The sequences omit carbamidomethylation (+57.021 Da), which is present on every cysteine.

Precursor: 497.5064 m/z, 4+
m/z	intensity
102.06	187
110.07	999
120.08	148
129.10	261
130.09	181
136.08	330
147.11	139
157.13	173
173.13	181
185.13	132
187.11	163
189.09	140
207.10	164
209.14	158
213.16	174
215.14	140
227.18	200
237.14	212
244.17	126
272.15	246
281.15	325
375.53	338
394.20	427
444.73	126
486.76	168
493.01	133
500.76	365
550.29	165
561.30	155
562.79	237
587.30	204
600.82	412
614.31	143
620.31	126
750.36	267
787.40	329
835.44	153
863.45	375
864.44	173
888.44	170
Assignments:
| m/z | ion |
|---|---|
| 102.06 | immonium E |
| 110.07 | immonium H |
| 129.10 | y1-H2O |
| 130.09 | y1-NH3 |
| 136.08 | immonium Y |
| 147.11 | y1 |
| 209.14 | internal-HV-CO |
| 237.14 | internal-HV |
| 272.15 | y4-H2O²⁺ |
| 281.15 | y4²⁺ |
| 375.53 | y9³⁺ |
| 394.20 | y6²⁺ |
| 444.73 | y7²⁺ |
| 493.01 | precursor-H2O⁴⁺ |
| 500.76 | b8²⁺ |
| 550.29 | b9²⁺ |
| 561.30 | y4 |
| 562.79 | y9²⁺ |
| 587.30 | b5 |
| 600.82 | b10²⁺ |
| 614.31 | b15³⁺ |
| 750.36 | b6 |
| 787.40 | y6 |
| 863.45 | b7 |
| 888.44 | y7 |
Candidate: GMRIEYLHVTPEEREK (confidence 0.99)
Modified residues: none | Chemical formula: C86H139N25O27S | Calculated mass: 1985.9993 Da | Explained intensity: 74% | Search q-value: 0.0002 | Neutral mass: 1985.996 Da | Residues the ladder does not order: G1-E5, P11-E12, E13-E15

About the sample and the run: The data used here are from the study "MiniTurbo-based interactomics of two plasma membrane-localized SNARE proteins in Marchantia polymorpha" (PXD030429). The sample under study is from Marchantia polymorpha. The peptides come from proteins digested with trypsin. Note that the data were acquired on Q Exactive with HCD fragmentation.